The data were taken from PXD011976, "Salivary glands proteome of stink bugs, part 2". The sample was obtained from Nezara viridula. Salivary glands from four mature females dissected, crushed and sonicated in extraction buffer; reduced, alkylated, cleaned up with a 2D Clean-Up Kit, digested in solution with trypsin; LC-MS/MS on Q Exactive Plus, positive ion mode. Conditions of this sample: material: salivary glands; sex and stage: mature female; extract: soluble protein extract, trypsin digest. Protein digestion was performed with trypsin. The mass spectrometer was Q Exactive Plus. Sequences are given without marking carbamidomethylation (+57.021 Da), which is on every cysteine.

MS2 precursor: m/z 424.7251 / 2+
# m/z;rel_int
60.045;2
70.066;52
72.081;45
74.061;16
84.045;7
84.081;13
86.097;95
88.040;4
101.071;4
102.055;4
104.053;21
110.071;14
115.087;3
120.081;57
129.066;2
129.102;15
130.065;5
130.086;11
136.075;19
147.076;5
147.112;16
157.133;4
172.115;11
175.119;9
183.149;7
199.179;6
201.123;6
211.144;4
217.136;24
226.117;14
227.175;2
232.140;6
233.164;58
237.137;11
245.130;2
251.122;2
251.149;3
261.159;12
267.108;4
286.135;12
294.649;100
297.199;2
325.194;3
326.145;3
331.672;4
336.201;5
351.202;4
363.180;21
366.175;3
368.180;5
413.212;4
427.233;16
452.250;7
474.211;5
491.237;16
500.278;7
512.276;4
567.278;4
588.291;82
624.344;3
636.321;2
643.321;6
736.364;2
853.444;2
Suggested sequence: LFPQMGR [firm, 99%]
Molecular formula: C38H61N11O9S; Calculated mass: 847.4374 Da; Bond coverage: 6 of 6; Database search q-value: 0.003; From protein: Tr-type G domain-containing protein (NEZAVI_LOCUS423, A0A9P0GV14); Taxon: Nezara viridula; Stretches of unproven order: none
Explained peaks: 175.119: y1, 232.140: y2, 363.180: y3, 491.237: y4, 588.291: y5, 294.649: y5++, 368.180: y6++, 261.159: b2, 474.211: y4-NH3, 286.135: y5-NH3++, 233.164: a2, 226.117: int(PQ), 245.130: int(FP), 70.066: P immonium, 84.045: Q-NH3 immonium, 86.097: L/I immonium, 101.071: Q immonium, 104.053: M immonium, 120.081: F immonium